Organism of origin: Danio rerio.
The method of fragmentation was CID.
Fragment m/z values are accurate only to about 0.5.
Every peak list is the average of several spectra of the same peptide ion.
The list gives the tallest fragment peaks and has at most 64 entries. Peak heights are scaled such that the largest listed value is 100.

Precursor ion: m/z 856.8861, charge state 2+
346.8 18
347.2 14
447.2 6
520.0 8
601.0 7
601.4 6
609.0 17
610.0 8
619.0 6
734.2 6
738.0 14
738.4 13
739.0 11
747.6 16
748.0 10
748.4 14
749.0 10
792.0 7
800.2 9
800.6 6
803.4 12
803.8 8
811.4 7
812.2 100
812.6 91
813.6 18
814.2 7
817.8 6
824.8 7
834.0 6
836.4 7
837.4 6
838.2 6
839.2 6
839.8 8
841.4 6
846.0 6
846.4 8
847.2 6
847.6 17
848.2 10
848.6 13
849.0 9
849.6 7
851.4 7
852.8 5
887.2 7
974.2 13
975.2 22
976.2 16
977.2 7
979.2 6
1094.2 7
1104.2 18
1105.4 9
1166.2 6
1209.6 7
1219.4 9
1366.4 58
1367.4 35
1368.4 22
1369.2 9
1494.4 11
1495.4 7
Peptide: (ac)-AGEFTADQIEDFKEA
Assignment confidence: high, 99%
Modifications: acetylation on the N-terminus | Elemental formula: C75H109N17O29 | Calculated monoisotopic mass: 1711.7577 Da | Bond coverage: 9 of 14 | Order taken from the database: G2-A6, Q8-I9
Ions assigned: 346.8 y3; 520.0 a5; 601.0 b6-H2O; 609.0 y5; 610.0 y5 iso1; 619.0 b6; 734.2 b7; 738.0 y6; 747.6 b13++; 800.2 y14++; 812.2 b14++; 847.6 precursor-H2O++; 975.2 b9; 976.2 b9 iso1; 979.2 y8; 1094.2 y9; 1104.2 b10; 1219.4 b11; 1366.4 b12; 1367.4 b12 iso1; 1494.4 b13; 1495.4 b13 iso1